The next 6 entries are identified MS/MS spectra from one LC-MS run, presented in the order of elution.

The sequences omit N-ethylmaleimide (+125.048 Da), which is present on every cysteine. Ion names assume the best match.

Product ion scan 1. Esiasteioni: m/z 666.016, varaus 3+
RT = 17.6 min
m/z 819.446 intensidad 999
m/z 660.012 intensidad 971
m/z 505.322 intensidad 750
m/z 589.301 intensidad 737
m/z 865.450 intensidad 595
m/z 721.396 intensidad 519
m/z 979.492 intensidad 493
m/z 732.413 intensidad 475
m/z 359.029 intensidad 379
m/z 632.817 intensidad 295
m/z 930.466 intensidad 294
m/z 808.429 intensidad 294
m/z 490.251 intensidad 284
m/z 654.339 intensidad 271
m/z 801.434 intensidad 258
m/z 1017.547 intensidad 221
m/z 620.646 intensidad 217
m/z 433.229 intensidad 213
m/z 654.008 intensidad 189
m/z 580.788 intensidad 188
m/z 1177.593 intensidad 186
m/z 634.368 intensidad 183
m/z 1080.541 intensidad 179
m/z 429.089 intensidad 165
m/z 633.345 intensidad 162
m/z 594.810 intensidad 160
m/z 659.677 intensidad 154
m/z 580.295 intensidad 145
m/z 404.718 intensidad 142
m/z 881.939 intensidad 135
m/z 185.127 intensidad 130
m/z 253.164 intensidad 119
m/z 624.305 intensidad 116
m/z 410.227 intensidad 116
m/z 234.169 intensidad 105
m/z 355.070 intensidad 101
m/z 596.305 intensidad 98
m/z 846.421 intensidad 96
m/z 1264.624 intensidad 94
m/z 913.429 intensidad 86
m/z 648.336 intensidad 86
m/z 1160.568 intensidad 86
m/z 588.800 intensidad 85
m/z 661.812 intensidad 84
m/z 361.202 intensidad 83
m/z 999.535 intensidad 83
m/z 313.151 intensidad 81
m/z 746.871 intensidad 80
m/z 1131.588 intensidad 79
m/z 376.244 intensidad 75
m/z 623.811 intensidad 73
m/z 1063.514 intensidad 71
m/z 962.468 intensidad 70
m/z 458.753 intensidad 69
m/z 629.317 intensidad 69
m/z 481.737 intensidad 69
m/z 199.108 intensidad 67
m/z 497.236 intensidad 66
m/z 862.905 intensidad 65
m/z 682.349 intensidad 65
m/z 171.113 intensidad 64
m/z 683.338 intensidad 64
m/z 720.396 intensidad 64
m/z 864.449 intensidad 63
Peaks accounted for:
mz,ion
819.446,b8
660.012,precursor-H2O+++
505.322,y4
589.301,y11++
865.450,y8
721.396,y6
979.492,y9
732.413,b7
632.817,y12++
930.466,y18++
808.429,y7
490.251,y9++
801.434,b8-H2O
1017.547,b10
620.646,y18+++
433.229,y8++
580.788,y11-NH3++
1177.593,y11
634.368,y5
1080.541,y10
633.345,b6
594.810,b12++
580.295,y11-H2O++
404.718,y7++
881.939,y17++
185.127,y1
253.164,y4++
624.305,y12-NH3++
410.227,b8++
234.169,b2
596.305,internal PAAQEV
846.421,y16++
1264.624,y12
1160.568,y11-NH3
361.202,y6++
999.535,b10-H2O
313.151,internal PTN
746.871,y14++
1131.588,b11
376.244,b4
623.811,y12-H2O++
1063.514,y10-NH3
962.468,y9-NH3
458.753,b9++
629.317,b13-H2O++
481.737,y9-NH3++
199.108,internal PT
497.236,internal PAAQE
682.349,y13++
171.113,internal PT-CO
Assignment: K(+8)PAAQEVSPTNGSSEPSK(+8)R(+10)
Chance of being right: 0.99
Explained intensity: 86%

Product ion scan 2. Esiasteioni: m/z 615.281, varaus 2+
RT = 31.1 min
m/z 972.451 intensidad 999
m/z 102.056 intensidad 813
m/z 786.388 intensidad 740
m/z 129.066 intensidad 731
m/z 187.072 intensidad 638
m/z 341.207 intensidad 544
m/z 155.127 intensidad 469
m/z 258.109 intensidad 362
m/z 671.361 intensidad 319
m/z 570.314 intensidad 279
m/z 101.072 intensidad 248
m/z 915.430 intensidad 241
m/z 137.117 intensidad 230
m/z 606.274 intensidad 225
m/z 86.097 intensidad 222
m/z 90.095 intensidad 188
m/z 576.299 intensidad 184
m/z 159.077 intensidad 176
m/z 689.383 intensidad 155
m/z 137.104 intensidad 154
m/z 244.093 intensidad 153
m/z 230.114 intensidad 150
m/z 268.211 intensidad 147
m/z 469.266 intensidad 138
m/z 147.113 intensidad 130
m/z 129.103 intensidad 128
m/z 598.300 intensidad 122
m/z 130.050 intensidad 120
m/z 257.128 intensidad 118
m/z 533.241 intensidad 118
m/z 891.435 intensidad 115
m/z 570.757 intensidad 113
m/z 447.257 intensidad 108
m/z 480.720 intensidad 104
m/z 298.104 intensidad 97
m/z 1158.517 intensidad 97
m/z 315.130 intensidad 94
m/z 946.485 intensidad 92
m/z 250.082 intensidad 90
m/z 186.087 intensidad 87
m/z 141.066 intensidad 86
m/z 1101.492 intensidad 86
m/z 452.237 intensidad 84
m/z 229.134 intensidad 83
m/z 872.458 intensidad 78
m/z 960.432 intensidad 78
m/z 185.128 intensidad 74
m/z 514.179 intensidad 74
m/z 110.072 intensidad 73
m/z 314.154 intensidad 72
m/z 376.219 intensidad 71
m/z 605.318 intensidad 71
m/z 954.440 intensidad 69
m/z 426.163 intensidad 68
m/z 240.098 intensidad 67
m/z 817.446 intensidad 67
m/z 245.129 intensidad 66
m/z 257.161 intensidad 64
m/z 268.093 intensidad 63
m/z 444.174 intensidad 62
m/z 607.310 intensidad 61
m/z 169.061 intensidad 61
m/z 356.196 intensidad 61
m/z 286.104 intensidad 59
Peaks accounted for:
mz,ion
972.451,y8
102.056,imm(E)
786.388,y6
129.066,b2
187.072,internal GE
341.207,y2
155.127,y1
258.109,b3
671.361,y5
570.314,y4
101.072,a2
915.430,y7
137.117,y1-H2O
606.274,precursor-H2O++
159.077,internal GE-CO
244.093,internal GEG
230.114,a3
469.266,y3
570.757,y10-H2O++
1158.517,y10
315.130,b4
1101.492,y9
452.237,y3-NH3
954.440,y8-H2O
426.163,b5-H2O
240.098,b3-H2O
444.174,b5
169.061,internal GE-H2O
Assignment: AGEGEDTTQWK(+8)
Chance of being right: 0.99
Explained intensity: 69%
From protein: LD07162p (vig, Q9V426)
Protein's organism: Drosophila melanogaster

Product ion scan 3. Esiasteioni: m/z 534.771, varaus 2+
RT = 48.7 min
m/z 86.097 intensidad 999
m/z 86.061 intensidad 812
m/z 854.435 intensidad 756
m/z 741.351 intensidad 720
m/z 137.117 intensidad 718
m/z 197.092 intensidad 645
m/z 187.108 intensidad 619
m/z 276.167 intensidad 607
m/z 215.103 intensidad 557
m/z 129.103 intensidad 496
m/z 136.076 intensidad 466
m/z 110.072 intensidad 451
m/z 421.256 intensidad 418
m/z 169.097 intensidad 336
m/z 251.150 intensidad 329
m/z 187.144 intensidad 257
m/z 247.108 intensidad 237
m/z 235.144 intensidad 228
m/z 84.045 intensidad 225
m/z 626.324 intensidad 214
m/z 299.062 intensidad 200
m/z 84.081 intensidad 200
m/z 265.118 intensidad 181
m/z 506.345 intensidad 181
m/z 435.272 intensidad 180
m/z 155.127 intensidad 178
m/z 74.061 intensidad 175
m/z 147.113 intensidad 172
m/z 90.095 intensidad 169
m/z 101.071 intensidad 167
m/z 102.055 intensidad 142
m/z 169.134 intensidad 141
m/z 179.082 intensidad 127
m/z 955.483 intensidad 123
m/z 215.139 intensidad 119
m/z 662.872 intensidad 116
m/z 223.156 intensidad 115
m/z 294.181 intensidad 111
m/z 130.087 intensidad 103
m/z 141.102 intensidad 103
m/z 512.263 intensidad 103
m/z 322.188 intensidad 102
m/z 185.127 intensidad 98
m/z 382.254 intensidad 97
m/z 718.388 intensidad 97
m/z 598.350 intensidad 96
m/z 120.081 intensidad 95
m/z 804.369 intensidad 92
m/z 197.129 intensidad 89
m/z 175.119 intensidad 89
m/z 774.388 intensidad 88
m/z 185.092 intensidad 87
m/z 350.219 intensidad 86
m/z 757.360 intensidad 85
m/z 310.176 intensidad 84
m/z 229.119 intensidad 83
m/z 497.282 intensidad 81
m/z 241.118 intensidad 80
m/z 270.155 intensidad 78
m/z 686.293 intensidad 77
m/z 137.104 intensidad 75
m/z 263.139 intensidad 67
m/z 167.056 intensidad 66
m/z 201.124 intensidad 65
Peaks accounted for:
mz,ion
86.097,imm(L/I)
854.435,y7
137.117,y1-H2O
197.092,b2-H2O
187.108,a2
215.103,b2
84.045,imm(E-H2O)
626.324,y5
155.127,y1
102.055,imm(E)
382.254,y3
Assignment: DVVEDENLK(+8)
Chance of being right: 0.95
Explained intensity: 34%
From protein: V-type proton ATPase subunit a (Vha100-5, Q9VKF6)
Protein's organism: Drosophila melanogaster

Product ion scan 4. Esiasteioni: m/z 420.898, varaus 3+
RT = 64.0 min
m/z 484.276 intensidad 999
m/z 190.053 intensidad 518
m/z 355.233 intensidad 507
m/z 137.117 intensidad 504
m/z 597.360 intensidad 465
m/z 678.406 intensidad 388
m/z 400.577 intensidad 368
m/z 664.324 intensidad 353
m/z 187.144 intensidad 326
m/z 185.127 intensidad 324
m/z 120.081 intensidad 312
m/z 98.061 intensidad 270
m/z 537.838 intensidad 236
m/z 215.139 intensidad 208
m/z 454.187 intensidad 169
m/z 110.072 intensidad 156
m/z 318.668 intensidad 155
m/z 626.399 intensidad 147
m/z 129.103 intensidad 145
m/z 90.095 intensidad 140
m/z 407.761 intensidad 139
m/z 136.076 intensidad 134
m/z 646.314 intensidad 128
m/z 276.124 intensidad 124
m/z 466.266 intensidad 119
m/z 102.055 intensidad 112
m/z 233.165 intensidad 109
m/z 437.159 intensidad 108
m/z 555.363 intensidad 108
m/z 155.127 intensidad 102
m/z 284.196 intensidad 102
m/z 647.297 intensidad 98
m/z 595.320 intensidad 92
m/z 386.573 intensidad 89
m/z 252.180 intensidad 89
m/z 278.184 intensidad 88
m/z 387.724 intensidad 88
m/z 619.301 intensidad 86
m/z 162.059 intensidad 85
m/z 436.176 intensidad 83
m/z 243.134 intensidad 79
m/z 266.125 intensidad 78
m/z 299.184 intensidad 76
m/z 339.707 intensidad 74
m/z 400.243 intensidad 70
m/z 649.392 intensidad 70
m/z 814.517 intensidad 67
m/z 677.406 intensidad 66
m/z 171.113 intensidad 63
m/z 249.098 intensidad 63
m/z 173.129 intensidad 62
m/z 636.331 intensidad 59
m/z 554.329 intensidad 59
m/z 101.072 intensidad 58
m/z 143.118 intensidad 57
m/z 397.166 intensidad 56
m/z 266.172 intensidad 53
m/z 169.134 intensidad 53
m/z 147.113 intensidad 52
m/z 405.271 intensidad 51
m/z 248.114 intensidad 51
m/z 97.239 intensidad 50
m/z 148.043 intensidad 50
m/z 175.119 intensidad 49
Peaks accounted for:
mz,ion
484.276,y4
355.233,y3
597.360,y5
664.324,b6
185.127,y1
215.139,internal LE-CO
454.187,b4
110.072,imm(H)
646.314,b6-H2O
276.124,b5++
466.266,y4-H2O
102.055,imm(E)
437.159,b4-NH3
284.196,y2
647.297,b6-NH3
436.176,b4-H2O
243.134,internal LE
266.125,b2
299.184,y5++
171.113,internal AV
249.098,b2-NH3
636.331,a6
101.072,a1
143.118,internal AV-CO
397.166,b3
248.114,b2-H2O
Assignment: QHMGPLLEAVR(+10)
Chance of being right: 0.99
Explained intensity: 46%
From protein: Nuclear protein localization protein 4 homolog (Npl4, Q9VBP9)
Protein's organism: Drosophila melanogaster

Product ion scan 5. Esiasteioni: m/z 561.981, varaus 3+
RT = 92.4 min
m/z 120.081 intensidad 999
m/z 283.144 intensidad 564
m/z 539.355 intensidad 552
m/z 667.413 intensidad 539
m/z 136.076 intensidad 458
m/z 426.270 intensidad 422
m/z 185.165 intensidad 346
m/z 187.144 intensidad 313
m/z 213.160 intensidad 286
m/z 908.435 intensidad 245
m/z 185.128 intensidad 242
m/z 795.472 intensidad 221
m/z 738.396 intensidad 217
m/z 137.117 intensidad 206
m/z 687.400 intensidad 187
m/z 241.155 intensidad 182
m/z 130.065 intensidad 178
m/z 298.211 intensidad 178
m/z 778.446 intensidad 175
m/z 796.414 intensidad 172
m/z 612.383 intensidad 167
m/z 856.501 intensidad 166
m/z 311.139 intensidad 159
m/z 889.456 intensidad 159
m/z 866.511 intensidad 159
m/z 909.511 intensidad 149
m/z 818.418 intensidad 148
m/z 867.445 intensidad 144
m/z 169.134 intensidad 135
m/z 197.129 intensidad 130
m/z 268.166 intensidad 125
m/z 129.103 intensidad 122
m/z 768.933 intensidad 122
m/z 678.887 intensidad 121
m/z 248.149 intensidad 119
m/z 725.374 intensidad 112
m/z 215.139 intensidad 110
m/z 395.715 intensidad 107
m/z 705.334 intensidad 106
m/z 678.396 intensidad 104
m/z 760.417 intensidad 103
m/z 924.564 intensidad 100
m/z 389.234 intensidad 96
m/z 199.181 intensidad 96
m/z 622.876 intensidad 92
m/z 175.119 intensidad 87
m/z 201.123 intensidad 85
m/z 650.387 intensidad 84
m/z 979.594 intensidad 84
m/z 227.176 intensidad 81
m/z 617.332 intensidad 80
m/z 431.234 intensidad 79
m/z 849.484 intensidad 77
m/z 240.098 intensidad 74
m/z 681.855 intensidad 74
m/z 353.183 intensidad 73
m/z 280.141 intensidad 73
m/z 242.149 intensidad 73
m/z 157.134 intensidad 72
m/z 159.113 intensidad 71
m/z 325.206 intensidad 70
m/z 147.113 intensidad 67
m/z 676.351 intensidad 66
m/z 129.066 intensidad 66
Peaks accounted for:
mz,ion
120.081,imm(F)
283.144,a2
539.355,y4
667.413,y5
136.076,imm(Y)
426.270,y3
185.128,y1
795.472,y6
687.400,y11++
298.211,y2
778.446,y6-NH3
311.139,b2
889.456,b7
866.511,y7
818.418,b6
768.933,y12++
678.887,y11-NH3++
705.334,b5
678.396,y11-H2O++
760.417,y12-NH3++
622.876,y10++
650.387,y5-NH3
979.594,y8
849.484,y7-NH3
242.149,internal QL
Assignment: FYEK(+8)EIAQQLQLR(+10)
Chance of being right: 0.99
Explained intensity: 54%
From protein: procollagen-proline 4-dioxygenase (PH4alphaEFB, Q9VA69)
Protein's organism: Drosophila melanogaster

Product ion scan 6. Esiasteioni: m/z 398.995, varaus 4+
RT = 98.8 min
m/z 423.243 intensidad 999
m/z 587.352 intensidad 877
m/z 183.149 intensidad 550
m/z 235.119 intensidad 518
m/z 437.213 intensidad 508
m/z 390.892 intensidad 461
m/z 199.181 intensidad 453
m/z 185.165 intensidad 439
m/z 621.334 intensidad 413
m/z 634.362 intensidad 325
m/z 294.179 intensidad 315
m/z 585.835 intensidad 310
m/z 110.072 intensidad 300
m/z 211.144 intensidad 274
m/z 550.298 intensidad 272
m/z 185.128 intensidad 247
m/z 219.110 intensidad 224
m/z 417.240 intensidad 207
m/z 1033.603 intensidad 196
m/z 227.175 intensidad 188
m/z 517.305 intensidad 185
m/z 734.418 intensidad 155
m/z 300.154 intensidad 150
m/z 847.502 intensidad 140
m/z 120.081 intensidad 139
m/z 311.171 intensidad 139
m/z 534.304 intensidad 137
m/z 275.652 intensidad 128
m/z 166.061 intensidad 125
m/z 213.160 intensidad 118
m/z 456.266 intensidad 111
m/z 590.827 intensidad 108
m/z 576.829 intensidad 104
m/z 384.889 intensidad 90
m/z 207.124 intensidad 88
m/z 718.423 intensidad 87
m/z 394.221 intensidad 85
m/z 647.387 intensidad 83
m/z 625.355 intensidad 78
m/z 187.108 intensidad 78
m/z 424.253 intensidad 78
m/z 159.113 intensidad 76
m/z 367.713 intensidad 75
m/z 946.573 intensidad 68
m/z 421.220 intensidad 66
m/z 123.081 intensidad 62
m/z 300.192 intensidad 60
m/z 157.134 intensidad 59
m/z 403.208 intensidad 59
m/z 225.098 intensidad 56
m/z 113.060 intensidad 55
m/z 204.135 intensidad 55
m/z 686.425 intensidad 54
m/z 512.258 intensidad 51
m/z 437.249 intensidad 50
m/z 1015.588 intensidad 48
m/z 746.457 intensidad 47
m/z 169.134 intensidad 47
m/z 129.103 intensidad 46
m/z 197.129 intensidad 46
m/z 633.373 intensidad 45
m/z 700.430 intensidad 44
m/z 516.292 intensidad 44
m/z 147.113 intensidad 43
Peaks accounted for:
mz,ion
423.243,y11+++
235.119,internal PH
437.213,y3
390.892,y10+++
199.181,a2
185.165,internal LV-CO
621.334,y5
634.362,y11++
585.835,y10++
110.072,imm(H)
550.298,y4
185.128,y1
219.110,y3++
1033.603,y9
227.175,b2
517.305,y9++
734.418,y6
300.154,y2
847.502,y7
311.171,y5++
534.304,internal PHSVL
275.652,y4++
213.160,internal LV
456.266,y12+++
576.829,y10-H2O++
207.124,internal PH-CO
647.387,b6
625.355,y11-H2O++
187.108,internal SV
424.253,y7++
159.113,internal SV-CO
367.713,y6++
946.573,y8
421.220,internal VPHS
300.192,internal SVL
225.098,internal HS
437.249,internal HSVL
1015.588,y9-H2O
746.457,b7
169.134,internal VP-CO
197.129,internal VP
Assignment: ILVPHSVLLALHDR(+10)
Chance of being right: 0.99
Explained intensity: 70%
From protein: Set1/Ash2 histone methyltransferase complex subunit ASH2 (ash2, Q94545)
Protein's organism: Drosophila melanogaster

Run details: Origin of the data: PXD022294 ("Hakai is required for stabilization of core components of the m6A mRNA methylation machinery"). Origin (species): Drosophila melanogaster. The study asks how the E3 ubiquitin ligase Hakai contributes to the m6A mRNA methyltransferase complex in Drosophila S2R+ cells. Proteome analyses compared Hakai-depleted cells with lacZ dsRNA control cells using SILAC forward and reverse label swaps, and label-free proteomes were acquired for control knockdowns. Experimental condition: strain: S2R+; material: cells; silac mix: Hakai knockdown (heavy) vs lacZ control knockdown (light), forward. Proteins were digested with trypsin. Instrument = Q Exactive Plus; fragmentation = HCD.